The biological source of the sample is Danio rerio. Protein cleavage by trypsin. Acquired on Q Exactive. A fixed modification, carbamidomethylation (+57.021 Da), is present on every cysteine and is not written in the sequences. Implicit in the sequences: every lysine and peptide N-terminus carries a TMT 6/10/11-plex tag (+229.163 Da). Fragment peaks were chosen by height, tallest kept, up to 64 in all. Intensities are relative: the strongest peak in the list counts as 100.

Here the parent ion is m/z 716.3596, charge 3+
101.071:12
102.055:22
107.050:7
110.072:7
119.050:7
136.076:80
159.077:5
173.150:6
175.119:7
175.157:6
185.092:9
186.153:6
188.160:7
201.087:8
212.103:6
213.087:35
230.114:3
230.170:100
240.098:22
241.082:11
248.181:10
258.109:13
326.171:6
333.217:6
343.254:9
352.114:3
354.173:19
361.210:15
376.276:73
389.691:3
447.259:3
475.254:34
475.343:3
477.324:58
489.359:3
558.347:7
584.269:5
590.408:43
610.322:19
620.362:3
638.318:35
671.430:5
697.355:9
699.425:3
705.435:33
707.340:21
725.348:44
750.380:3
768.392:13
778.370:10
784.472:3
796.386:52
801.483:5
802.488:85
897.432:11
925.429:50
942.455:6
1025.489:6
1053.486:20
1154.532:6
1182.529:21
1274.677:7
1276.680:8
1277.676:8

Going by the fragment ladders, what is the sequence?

The precursor at m/z 716.3596, charge 3+, has a neutral mass of 2146.057 Da.

y series (read from the C-terminus; start 19.018, water plus a proton):
y1 376.276: +357.258 = K(+229.16)
y2 477.324: +101.048 = T
y3 590.408: +113.084 = L/I
y4 705.435: +115.027 = D
y5 802.488: +97.053 = P
The last y ion falls 1344.58 short of MH+, which corresponds to an open gap

Here is the b series, read from the N-terminus and starting from a proton (1.007):
b1 361.210: +360.203 = M with the terminal +229.16
b2 475.254: +114.044 = N
b3 638.318: +163.064 = Y
b4 725.348: +87.030 = S
b5 796.386: +71.038 = A
b6 925.429: +129.043 = E
b7 1053.486: +128.057 = Q
b8 1182.529: +129.043 = E

Joining the ladders at b 1182.529 and y 802.488: 163.05 = Y

The match is MNYSAEQEYPDLTK (calculated mass 2146.066 Da). Telling L from I takes more than these masses.

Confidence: high
Identified fragments: 230.17: cleaved tag | 802.49: y5 | 136.08: Imm-Y | 376.28: y1 | 477.32: y2 | 796.39: b5 | 925.43: b6 | 725.35: b4 | 590.41: y3 | 638.32: b3 | 213.09: int. PD | 475.25: b2 | 705.44: y4 | 240.10: int. EQ-18 | 102.06: Imm-E | 1182.53: b8 | 707.34: b4-18 | 1053.49: b7 | 610.32: a3 | 361.21: b1 | 258.11: int. EQ | 768.39: a5 | 101.07: Imm-Q | 897.43: a6 | 778.37: b5-18 | 185.09: int. PD-28 | 697.36: a4 | 201.09: int. AE | 1025.49: a7 | 333.22: a1 | 1154.53: a8 | 326.17: int. PDL | 159.08: int. SA | 784.47: y5-18 | 447.26: a2 | 230.11: int. EQ-28